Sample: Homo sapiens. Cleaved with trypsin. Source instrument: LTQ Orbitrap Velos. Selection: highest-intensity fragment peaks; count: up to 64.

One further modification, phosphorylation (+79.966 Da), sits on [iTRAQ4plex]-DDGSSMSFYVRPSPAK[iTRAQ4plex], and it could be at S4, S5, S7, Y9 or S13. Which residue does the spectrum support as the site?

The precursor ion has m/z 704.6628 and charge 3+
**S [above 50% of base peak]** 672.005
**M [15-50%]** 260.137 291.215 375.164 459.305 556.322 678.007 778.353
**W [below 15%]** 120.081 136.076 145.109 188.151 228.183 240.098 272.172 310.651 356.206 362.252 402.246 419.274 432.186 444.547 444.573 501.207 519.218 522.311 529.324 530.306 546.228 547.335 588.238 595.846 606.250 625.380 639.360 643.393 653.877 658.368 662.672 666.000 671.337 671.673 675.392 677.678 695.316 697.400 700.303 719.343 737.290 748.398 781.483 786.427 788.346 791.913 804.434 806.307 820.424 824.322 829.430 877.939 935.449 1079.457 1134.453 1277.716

A fit to b11++ at 695.316 and b9 at 1134.453 is obtained with S13 and not with Y9. S13 accounts for b11++ at 695.316, b7 at 824.322 and b9 at 1134.453, which S7 cannot do. The evidence from b5 at 606.250, b11++ at 695.316 and b7 at 824.322 fits S13 and not S5. Site assignment: S13 ([iTRAQ4plex]-DDGSSMSFYVRPS[Phospho]PAK[iTRAQ4plex]).

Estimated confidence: almost certain, 99%
Ion assignments:
291.215 → y1
362.252 → y2
459.305 → y3
260.137 → b1
375.164 → b2
432.186 → b3
519.218 → b4
606.250 → b5
737.290 → b6
824.322 → b7
1134.453 → b9
695.316 → b11++
625.380 → y5-H3PO4
781.483 → y6-H3PO4
522.311 → y8-H3PO4++
595.846 → y9-H3PO4++
1277.716 → y10-H3PO4
639.360 → y10-H3PO4++
748.398 → y12-H3PO4++
791.913 → y13-H3PO4++
820.424 → y14-H3PO4++
877.939 → y15-H3PO4++
501.207 → b4-H2O
588.238 → b5-H2O
806.307 → b7-H2O
778.353 → b13-H3PO4++
672.005 → p-H3PO4+++
120.081 → immonium F
136.076 → immonium Y
145.109 → whole tag